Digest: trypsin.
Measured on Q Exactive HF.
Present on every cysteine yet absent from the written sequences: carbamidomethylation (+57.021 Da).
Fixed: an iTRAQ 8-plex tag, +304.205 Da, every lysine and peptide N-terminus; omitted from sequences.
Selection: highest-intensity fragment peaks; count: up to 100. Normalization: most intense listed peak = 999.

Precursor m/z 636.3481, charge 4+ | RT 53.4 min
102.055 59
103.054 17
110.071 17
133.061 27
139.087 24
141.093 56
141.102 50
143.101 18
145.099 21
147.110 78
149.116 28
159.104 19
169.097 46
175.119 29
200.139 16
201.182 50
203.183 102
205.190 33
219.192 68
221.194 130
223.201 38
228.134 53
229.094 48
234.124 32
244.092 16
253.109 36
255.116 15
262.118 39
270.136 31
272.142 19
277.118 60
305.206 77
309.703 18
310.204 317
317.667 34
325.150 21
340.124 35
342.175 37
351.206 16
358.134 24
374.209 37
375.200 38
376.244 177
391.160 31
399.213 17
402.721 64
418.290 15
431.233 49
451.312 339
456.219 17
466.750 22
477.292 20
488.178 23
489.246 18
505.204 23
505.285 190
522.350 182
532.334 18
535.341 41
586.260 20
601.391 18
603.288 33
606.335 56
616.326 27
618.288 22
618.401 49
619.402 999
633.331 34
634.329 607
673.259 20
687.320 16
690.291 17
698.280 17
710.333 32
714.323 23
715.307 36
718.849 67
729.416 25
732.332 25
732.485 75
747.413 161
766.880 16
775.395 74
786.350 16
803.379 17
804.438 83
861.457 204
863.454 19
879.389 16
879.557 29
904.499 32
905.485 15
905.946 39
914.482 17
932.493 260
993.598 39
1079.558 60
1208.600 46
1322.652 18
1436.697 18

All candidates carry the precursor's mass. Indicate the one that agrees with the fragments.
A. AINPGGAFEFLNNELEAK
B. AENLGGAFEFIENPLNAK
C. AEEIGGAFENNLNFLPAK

AEEIGGAFENNLNFLPAK, choice C. b and y ion matches: 3 for A, 4 for B and 18 for C.

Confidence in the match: 99%
Marked peaks: 102.055 imm E | 141.102 internal PA-CO | 169.097 internal PA | 200.139 internal NL-CO | 228.134 internal NL | 229.094 internal NN | 234.124 internal NF-CO | 244.092 internal EN | 262.118 internal NF | 277.118 internal FE | 310.204 y3 2+ | 340.124 internal ENN-H2O | 342.175 internal NNL | 358.134 internal ENN | 375.200 internal LNF | 376.244 b1 | 391.160 internal FEN | 451.312 y1 | 456.219 internal NNLN | 477.292 a2 | 505.285 b2 | 522.350 y2 | 601.391 y3-H2O | 606.335 a3 | 616.326 b3-H2O | 619.402 y3 | 634.329 b3 | 732.485 y4 | 747.413 b4 | 804.438 b5 | 861.457 b6 | 879.557 y5 | 904.499 a7 | 914.482 b7-H2O | 932.493 b7 | 993.598 y6 | 1079.558 b8 | 1208.600 b9 | 1322.652 b10 | 1436.697 b11